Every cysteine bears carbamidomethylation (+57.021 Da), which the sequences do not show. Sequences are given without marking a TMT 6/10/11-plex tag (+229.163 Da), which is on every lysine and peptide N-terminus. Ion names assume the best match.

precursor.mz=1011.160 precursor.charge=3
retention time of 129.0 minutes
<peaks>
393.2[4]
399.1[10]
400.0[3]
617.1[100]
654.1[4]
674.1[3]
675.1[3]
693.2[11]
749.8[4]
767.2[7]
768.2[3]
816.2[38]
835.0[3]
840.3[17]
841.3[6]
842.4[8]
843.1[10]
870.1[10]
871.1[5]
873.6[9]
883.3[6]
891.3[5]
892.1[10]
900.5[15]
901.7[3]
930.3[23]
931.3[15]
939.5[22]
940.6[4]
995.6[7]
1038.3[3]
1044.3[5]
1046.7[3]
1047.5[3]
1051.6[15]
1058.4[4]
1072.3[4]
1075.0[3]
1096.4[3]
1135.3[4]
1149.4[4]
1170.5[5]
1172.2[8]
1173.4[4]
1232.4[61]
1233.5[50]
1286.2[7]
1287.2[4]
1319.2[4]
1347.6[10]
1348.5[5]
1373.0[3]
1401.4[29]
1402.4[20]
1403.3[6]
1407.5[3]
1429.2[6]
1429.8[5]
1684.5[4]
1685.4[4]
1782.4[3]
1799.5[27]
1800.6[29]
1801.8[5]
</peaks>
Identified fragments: y5+ 693.2, y6+ 840.3, y7+ 939.5, y8+ 1038.3, y9+ 1135.3, y10+ 1232.4, y10++ 617.1, y11+ 1347.6, y11++ 674.1, y13++ 816.2, y14++ 873.6, y17++ 1051.6, b1+ 393.2, b4+ 654.1, b7+ 1044.3, b10+ 1401.4, b11++ 749.8, b12+ 1684.5, b12++ 843.1, b13+ 1799.5, b13++ 900.5, b17++ 1096.4, b22++ 1429.2, y5-H2O+ 675.1, b13-H2O++ 891.3, b6+ or y15++ 930.3, y6+ isotope 841.3, y7+ isotope 940.6, y10+ isotope 1233.5, y11+ isotope 1348.5, b10+ isotope 1402.4, b12+ isotope 1685.4, b13+ isotope 1800.6
Peptide: YSSSLYNQNDPWDPPVVFEEFLR
Confidence: 99%
Theoretical neutral mass: 3030.4602 Da | Share of listed intensity explained: 77% | Backbone bonds with an ion: 15 of 22 | Species: Mus musculus | Order not fixed by the main ion series: L5-Y6, Q8-N9, E19-L22

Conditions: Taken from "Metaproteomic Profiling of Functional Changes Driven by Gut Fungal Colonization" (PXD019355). The sample under study is from Mus musculus. Experimental condition: material: jejunal tissue. The protein sample was treated with trypsin for digestion. The peptide ions were fragmented by CID; the mass spectrometer was Orbitrap Fusion Lumos. Low-resolution MS/MS; allow 0.5 m/z on fragment masses.